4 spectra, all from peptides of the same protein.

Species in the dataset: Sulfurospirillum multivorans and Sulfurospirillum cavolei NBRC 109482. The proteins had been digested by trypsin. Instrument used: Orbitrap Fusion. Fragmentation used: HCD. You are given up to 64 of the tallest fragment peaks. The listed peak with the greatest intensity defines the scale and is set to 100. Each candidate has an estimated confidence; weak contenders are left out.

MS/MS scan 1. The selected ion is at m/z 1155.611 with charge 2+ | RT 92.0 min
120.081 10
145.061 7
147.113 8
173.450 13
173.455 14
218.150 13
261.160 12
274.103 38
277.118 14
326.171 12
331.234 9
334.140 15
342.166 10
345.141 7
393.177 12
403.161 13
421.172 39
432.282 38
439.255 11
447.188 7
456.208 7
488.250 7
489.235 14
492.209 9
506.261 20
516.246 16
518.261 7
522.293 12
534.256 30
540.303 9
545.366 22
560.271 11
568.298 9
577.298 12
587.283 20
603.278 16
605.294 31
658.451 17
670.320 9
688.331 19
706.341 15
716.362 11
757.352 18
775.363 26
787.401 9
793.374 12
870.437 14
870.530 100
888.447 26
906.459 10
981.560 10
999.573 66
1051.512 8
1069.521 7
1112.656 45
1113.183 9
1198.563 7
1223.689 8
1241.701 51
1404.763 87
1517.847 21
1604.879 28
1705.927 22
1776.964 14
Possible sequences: {"SGEFLATSLYEIEPDIITLAK": 0.99}
Matched peaks:
120.081 10 imm(F)
145.061 7 b2
147.113 8 y1
173.450 13 unknown
173.455 14 unknown
218.150 13 y2
261.160 12 FL internal
274.103 38 b3
277.118 14 EF internal
326.171 12 PDI internal
331.234 9 y3
334.140 15 GEF internal
342.166 10 unknown
345.141 7 unknown
393.177 12 a4
403.161 13 b4-H2O
421.172 39 b4
432.282 38 y4
439.255 11 PDII internal
447.188 7 unknown
456.208 7 unknown
488.250 7 unknown
489.235 14 unknown
492.209 9 unknown
506.261 20 a5
516.246 16 b5-H2O
518.261 7 unknown
522.293 12 unknown
534.256 30 b5
540.303 9 PDIIT internal
545.366 22 y5
560.271 11 unknown
568.298 9 unknown
577.298 12 a6
587.283 20 b6-H2O
603.278 16 unknown
605.294 31 b6
658.451 17 y6
670.320 9 unknown
688.331 19 b7-H2O
706.341 15 b7
716.362 11 unknown
757.352 18 unknown
775.363 26 b8-H2O
787.401 9 unknown
793.374 12 b8
870.437 14 unknown
870.530 100 y8
888.447 26 b9-H2O
906.459 10 b9
981.560 10 y9-H2O
999.573 66 y9
1051.512 8 b10-H2O
1069.521 7 b10
1112.656 45 y10
1113.183 9 unknown
1198.563 7 b11
1223.689 8 y11-H2O
1241.701 51 y11
1404.763 87 y12
1517.847 21 y13
1604.879 28 y14
1705.927 22 y15
1776.964 14 y16

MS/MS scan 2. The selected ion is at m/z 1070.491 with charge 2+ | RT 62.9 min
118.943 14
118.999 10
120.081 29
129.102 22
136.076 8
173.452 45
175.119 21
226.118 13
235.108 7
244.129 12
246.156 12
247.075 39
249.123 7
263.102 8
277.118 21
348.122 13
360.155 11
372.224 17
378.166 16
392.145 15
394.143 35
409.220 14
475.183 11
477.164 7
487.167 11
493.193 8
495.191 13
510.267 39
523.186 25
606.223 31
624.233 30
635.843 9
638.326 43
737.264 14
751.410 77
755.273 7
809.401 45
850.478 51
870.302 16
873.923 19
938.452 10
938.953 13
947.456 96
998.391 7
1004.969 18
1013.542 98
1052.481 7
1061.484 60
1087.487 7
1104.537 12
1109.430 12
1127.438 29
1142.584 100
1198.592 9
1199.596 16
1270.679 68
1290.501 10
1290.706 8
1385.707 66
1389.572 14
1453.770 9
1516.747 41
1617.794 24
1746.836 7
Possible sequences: {"MDFETMDKEYVLQTYAR": 0.99}
Matched peaks:
118.943 14 unknown
118.999 10 unknown
120.081 29 imm(F)
129.102 22 unknown
136.076 8 imm(Y)
173.452 45 unknown
175.119 21 y1
226.118 13 unknown
235.108 7 YA internal
244.129 12 DK internal
246.156 12 y2
247.075 39 b2
249.123 7 FE-CO internal
263.102 8 DF internal
277.118 21 FE internal
348.122 13 TMD internal
360.155 11 FET-H2O internal
372.224 17 unknown
378.166 16 FET internal
392.145 15 DFE internal
394.143 35 b3
409.220 14 y3
475.183 11 unknown
477.164 7 ETMD internal
487.167 11 unknown
493.193 8 DFET internal
495.191 13 a4
510.267 39 y4
523.186 25 b4
606.223 31 b5-H2O
624.233 30 b5
635.843 9 y10^2+
638.326 43 y5
737.264 14 b6-H2O
751.410 77 y6
755.273 7 b6
809.401 45 y13^2+
850.478 51 y7
870.302 16 b7
873.923 19 y14^2+
938.452 10 y15-H2O^2+
938.953 13 y15-H2O^2+ 13C
947.456 96 y15^2+
998.391 7 b8
1004.969 18 y16^2+
1013.542 98 y8
1052.481 7 unknown
1061.484 60 precursor-H2O^2+
1087.487 7 unknown
1104.537 12 unknown
1109.430 12 b9-H2O
1127.438 29 b9
1142.584 100 y9
1198.592 9 unknown
1199.596 16 unknown
1270.679 68 y10
1290.501 10 b10
1290.706 8 unknown
1385.707 66 y11
1389.572 14 b11
1453.770 9 unknown
1516.747 41 y12
1617.794 24 y13
1746.836 7 y14

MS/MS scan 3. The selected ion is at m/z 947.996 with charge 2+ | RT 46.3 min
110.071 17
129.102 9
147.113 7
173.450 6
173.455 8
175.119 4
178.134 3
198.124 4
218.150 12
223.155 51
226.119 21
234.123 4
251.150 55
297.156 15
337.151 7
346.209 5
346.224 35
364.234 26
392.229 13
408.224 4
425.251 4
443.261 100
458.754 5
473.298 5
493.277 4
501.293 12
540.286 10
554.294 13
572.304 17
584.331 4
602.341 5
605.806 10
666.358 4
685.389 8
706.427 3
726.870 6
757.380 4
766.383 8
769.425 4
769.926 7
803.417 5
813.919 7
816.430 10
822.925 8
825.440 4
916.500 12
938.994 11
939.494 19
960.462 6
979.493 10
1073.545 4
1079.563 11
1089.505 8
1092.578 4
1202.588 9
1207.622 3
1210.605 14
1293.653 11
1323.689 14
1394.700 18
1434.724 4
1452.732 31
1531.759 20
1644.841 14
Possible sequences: {"HIIHTSNLYMIEPQAK": 0.99}
Matched peaks:
110.071 17 imm(H)
129.102 9 y1-H2O
147.113 7 y1
173.450 6 unknown
173.455 8 unknown
175.119 4 unknown
178.134 3 unknown
198.124 4 PQ-CO internal
218.150 12 y2
223.155 51 a2
226.119 21 PQ internal
234.123 4 unknown
251.150 55 b2
297.156 15 PQA internal
337.151 7 unknown
346.209 5 y3
346.224 35 b3-H2O
364.234 26 b3
392.229 13 unknown
408.224 4 unknown
425.251 4 y4-H2O
443.261 100 y4
458.754 5 b8^2+
473.298 5 a4
493.277 4 unknown
501.293 12 b4
540.286 10 b9^2+
554.294 13 y5-H2O
572.304 17 y5
584.331 4 b5-H2O
602.341 5 b5
605.806 10 b10^2+
666.358 4 unknown
685.389 8 y6
706.427 3 unknown
726.870 6 b12^2+
757.380 4 y13-H2O^2+
766.383 8 y13^2+
769.425 4 unknown
769.926 7 unknown
803.417 5 b7
813.919 7 y14-H2O^2+
816.430 10 y7
822.925 8 y14^2+
825.440 4 unknown
916.500 12 b8
938.994 11 precursor-H2O^2+
939.494 19 precursor-H2O^2+ 13C
960.462 6 unknown
979.493 10 y8
1073.545 4 unknown
1079.563 11 b9
1089.505 8 unknown
1092.578 4 y9
1202.588 9 unknown
1207.622 3 unknown
1210.605 14 b10
1293.653 11 y11
1323.689 14 b11
1394.700 18 y12
1434.724 4 b12-H2O
1452.732 31 b12
1531.759 20 y13
1644.841 14 y14

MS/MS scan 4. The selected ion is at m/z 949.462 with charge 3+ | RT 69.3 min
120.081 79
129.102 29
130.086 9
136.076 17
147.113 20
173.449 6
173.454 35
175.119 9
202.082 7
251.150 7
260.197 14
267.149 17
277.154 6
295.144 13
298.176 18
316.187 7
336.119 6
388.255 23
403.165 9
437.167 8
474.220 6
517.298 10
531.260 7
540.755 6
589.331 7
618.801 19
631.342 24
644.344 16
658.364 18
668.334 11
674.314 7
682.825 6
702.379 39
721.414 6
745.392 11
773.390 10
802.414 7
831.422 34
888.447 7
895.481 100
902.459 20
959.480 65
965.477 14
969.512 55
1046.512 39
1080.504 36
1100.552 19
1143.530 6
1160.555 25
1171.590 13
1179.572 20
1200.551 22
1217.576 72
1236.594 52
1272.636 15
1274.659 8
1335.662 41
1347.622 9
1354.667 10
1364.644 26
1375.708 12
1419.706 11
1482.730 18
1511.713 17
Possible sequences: {"KIC[+57.0215]ELTGYDVGVFFGNSGAEANEGAIK": 0.99}
Matched peaks:
120.081 79 imm(F)
129.102 29 y1-H2O
130.086 9 y1-NH3
136.076 17 imm(Y)
147.113 20 y1
173.449 6 unknown
173.454 35 unknown
175.119 9 unknown
202.082 7 NS internal
251.150 7 unknown
260.197 14 y2
267.149 17 FF-CO internal
277.154 6 unknown
295.144 13 FF internal
298.176 18 unknown
316.187 7 unknown
336.119 6 GYD internal
388.255 23 y4
403.165 9 IC[+57.0215]E internal
437.167 8 TGYD internal
474.220 6 unknown
517.298 10 y5
531.260 7 b4
540.755 6 b9^2+
589.331 7 unknown
618.801 19 b11^2+
631.342 24 y6
644.344 16 b5
658.364 18 unknown
668.334 11 b12^2+
674.314 7 y14-NH3^2+
682.825 6 y14^2+
702.379 39 y7
721.414 6 unknown
745.392 11 b6
773.390 10 unknown
802.414 7 b7
831.422 34 y8
888.447 7 unknown
895.481 100 unknown
902.459 20 y9
959.480 65 y10
965.477 14 b8
969.512 55 unknown
1046.512 39 y11
1080.504 36 b9
1100.552 19 unknown
1143.530 6 y12-NH3
1160.555 25 y12
1171.590 13 unknown
1179.572 20 b10
1200.551 22 y13-NH3
1217.576 72 y13
1236.594 52 b11
1272.636 15 unknown
1274.659 8 unknown
1335.662 41 b12
1347.622 9 y14-NH3
1354.667 10 unknown
1364.644 26 y14
1375.708 12 unknown
1419.706 11 unknown
1482.730 18 b13
1511.713 17 y15

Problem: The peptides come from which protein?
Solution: Acetylornithine aminotransferase (argD, A0AA86AKJ2, Sulfurospirillum multivorans).

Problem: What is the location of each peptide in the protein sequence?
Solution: MDFETMDKEYVLQTYAR (1-17), HIIHTSNLYMIEPQAK (67-82), KICELTGYDVGVFFGNSGAEANEGAIK (86-112), SGEFLATSLYEIEPDIITLAK (229-249).

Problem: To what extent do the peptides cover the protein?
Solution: 81 out of 395 residues (21%).